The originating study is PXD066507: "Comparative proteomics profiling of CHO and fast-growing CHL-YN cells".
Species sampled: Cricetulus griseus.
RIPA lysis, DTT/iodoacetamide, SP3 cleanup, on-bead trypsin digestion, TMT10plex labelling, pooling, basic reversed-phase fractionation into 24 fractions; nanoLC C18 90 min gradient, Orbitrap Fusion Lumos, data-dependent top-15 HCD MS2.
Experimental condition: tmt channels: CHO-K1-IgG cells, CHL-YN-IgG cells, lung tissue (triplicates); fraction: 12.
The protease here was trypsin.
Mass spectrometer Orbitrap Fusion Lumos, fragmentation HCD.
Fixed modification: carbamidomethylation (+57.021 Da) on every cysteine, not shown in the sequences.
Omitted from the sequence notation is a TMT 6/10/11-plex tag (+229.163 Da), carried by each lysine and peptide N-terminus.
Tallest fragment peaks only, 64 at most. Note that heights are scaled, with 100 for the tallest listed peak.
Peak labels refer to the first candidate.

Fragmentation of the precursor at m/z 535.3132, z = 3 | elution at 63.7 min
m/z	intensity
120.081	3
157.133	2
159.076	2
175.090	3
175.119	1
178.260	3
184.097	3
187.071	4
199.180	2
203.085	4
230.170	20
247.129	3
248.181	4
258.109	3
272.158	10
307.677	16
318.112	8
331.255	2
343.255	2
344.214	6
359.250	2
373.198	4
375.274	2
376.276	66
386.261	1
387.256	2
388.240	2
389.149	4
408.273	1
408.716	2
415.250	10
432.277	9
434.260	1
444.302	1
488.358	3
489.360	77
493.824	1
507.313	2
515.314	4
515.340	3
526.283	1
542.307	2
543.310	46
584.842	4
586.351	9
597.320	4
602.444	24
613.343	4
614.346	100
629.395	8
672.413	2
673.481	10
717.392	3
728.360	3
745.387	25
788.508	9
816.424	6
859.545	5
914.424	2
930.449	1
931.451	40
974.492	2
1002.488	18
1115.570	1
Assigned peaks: 159.076 is int(AD-CO); 175.090 is int(AM-CO); 187.071 is int(AD); 203.085 is int(AM); 230.170 is intact tag; 258.109 is int(ADA); 318.112 is int(MAD); 344.214 is b(1); 359.250 is y(1)-NH3; 376.276 is y(1); 387.256 is a(2); 389.149 is int(AMAD); 415.250 is b(2); 489.360 is y(2); 515.314 is a(3); 526.283 is b(3)-NH3; 543.310 is b(3); 586.351 is a(4); 597.320 is b(4)-NH3; 602.444 is y(3); 614.346 is b(4); 673.481 is y(4); 717.392 is a(5); 728.360 is b(5)-NH3; 745.387 is b(5); 788.508 is y(5); 816.424 is b(6); 859.545 is y(6); 914.424 is b(7)-NH3; 931.451 is b(7); 974.492 is a(8); 1002.488 is b(8); 1115.570 is b(9)
ID: NAQAMADALLK
Assignment confidence: 99%
Mods: only the fixed ones; Elemental formula: C64[13C]8H124N16[15N]2O20S; Explained intensity: 83%; Order taken from the database: none